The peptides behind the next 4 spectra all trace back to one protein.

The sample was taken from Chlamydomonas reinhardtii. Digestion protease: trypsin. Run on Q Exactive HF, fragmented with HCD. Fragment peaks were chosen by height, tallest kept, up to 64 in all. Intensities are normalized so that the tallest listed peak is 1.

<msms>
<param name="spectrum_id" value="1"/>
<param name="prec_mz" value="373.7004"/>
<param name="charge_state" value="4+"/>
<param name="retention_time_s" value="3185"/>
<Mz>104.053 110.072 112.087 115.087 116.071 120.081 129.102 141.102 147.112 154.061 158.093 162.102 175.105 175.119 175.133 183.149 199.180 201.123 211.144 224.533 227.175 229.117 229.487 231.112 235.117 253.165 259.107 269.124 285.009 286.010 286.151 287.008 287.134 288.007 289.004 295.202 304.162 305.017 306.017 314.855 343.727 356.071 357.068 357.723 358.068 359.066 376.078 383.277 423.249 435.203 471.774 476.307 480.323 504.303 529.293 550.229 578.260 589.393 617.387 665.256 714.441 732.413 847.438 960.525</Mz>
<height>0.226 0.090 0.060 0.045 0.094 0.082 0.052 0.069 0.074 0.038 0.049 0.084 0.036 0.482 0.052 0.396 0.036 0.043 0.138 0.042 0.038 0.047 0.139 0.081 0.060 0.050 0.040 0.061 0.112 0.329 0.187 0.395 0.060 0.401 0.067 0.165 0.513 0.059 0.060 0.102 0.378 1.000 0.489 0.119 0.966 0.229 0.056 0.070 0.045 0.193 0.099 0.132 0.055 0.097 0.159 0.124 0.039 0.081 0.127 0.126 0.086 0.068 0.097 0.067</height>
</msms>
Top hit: PLLRPHLDDMER (confident)
Peak assignments: 175.119 (y1), 304.162 (y2), 435.203 (y3), 550.229 (y4), 665.256 (y5), 211.144 (b2), 714.441 (b6), 357.723 (b6²⁺), 314.855 (b8³⁺), 529.293 (b9²⁺), 158.093 (y1-NH3), 286.151 (y2-H2O), 287.134 (y2-NH3), 183.149 (a2), 383.277 (internal LLR), 504.303 (internal LRPH), 578.260 (internal PHLDD), 104.053 (immonium M), 110.072 (immonium H), 112.087 (immonium R-NH3)

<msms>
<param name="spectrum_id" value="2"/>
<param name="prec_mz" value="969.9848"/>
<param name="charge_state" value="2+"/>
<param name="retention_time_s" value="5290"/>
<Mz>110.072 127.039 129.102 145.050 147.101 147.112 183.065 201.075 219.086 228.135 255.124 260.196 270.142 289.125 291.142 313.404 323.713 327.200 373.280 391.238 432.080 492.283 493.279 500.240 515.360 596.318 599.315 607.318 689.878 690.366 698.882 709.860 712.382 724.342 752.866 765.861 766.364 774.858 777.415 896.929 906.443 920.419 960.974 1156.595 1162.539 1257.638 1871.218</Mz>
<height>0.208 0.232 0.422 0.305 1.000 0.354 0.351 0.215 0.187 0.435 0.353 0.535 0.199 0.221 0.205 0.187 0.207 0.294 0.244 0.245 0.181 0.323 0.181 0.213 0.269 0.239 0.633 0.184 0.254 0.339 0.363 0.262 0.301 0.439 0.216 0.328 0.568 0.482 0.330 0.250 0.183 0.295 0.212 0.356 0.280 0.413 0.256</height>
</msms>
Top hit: SSLEQHTHIEGLDTMLK (confident)
Peak assignments: 147.112 (y1), 260.196 (y2), 391.238 (y3), 492.283 (y4), 607.318 (y5), 777.415 (y7), 906.443 (y8), 1156.595 (y10), 1257.638 (y11), 920.419 (b8), 1162.539 (b10), 724.342 (b13²⁺), 774.858 (b14²⁺), 896.929 (b16²⁺), 129.102 (y1-H2O), 270.142 (b3-H2O), 765.861 (b14-H2O²⁺), 766.364 (b14-NH3²⁺), 960.974 (precursor-H2O²⁺), 110.072 (immonium H)

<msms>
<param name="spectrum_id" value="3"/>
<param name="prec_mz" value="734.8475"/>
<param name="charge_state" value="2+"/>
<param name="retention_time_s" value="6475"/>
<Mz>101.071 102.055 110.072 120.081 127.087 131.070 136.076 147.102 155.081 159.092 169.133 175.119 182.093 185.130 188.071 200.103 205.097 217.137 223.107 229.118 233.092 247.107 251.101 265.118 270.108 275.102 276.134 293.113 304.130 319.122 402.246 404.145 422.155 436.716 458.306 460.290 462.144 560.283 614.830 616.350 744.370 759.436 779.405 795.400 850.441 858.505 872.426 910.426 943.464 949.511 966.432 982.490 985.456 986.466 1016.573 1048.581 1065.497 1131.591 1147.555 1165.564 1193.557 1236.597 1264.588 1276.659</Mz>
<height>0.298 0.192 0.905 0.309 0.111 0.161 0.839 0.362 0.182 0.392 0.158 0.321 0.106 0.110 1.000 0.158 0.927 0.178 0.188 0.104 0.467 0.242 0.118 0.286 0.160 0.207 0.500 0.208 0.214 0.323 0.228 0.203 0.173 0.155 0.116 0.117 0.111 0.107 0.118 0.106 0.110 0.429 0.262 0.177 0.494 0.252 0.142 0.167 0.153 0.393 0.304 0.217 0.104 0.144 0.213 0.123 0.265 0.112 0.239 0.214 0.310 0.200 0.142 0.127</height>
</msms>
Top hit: YSAPFRDEVQAW (confident)
Peak assignments: 205.097 (y1), 276.134 (y2), 1147.555 (y9), 251.101 (b2), 966.432 (b8), 1065.497 (b9), 1193.557 (b10), 1264.588 (b11), 233.092 (b2-H2O), 304.130 (b3-H2O), 223.107 (a2), 1165.564 (a10), 1236.597 (a11), 744.370 (internal PFRDEV), 101.071 (immonium Q), 102.055 (immonium E), 120.081 (immonium F), 136.076 (immonium Y), 159.092 (immonium W)

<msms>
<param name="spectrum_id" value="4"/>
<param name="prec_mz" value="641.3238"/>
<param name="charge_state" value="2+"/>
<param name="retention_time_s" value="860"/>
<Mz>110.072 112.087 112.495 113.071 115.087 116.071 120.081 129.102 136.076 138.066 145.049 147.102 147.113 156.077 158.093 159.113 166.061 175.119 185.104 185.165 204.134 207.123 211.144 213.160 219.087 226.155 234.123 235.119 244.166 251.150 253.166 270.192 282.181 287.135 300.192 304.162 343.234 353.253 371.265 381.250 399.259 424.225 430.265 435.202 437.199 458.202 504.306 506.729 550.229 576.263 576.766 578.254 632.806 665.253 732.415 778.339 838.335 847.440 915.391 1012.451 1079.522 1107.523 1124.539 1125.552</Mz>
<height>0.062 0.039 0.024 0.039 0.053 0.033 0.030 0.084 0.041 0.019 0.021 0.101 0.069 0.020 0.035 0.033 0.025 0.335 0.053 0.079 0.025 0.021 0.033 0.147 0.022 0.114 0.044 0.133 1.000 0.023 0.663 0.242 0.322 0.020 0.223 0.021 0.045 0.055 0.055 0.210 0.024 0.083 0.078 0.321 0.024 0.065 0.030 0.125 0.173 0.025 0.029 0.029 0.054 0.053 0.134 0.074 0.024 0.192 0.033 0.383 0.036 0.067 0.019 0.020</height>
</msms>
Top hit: LRPHLDDMER (confident)
Peak assignments: 175.119 (y1), 304.162 (y2), 435.202 (y3), 550.229 (y4), 665.253 (y5), 778.339 (y6), 915.391 (y7), 458.202 (y7²⁺), 1012.451 (y8), 506.729 (y8²⁺), 270.192 (b2), 504.306 (b4), 732.415 (b6), 847.440 (b7), 424.225 (b7²⁺), 1107.523 (b9), 158.093 (y1-NH3), 287.135 (y2-NH3), 576.263 (y9-NH3²⁺), 253.166 (b2-NH3), 300.192 (b5-H2O²⁺), 632.806 (precursor-NH3²⁺), 207.123 (internal PH-CO), 235.119 (internal PH), 251.150 (internal HL), 578.254 (internal PHLDD), 110.072 (immonium H), 112.087 (immonium R-NH3), 576.766 (y9-NH3²⁺ 13C)

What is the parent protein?
Dynein gamma chain, flagellar outer arm (ODA2, Q39575).